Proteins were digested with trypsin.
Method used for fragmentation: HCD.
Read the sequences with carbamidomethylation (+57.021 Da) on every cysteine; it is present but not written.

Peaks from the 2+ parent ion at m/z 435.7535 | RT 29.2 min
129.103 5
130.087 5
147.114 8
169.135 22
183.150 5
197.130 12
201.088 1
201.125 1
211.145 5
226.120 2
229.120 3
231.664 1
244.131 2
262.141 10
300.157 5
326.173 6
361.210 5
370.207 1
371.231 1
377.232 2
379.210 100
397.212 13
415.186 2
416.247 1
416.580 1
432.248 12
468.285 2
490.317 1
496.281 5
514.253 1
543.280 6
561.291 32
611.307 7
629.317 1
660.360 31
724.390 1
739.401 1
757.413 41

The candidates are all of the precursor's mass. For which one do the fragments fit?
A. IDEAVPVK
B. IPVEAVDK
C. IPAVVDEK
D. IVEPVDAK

(B)
Series b and y, matched ions: 5 for A, 10 for B, 6 for C and 5 for D.

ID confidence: very strong, 99%
Peaks accounted for: 147.114 y1 | 262.141 y2 | 361.210 y3 | 432.248 y4 | 561.291 y5 | 660.360 y6 | 757.413 y7 | 379.210 y7^2 | 211.145 b2 | 724.390 b7 | 129.103 y1-H2O | 130.087 y1-NH3 | 244.131 y2-H2O | 543.280 y5-H2O | 739.401 y7-H2O | 370.207 y7-H2O^2 | 183.150 a2 | 169.135 internal PV-CO | 197.130 internal PV | 201.088 internal EA | 201.125 internal VE-CO | 229.120 internal VE | 300.157 internal VEA | 326.173 internal PVE | 397.212 internal PVEA | 415.186 internal EAVD | 496.281 internal PVEAV | 611.307 internal PVEAVD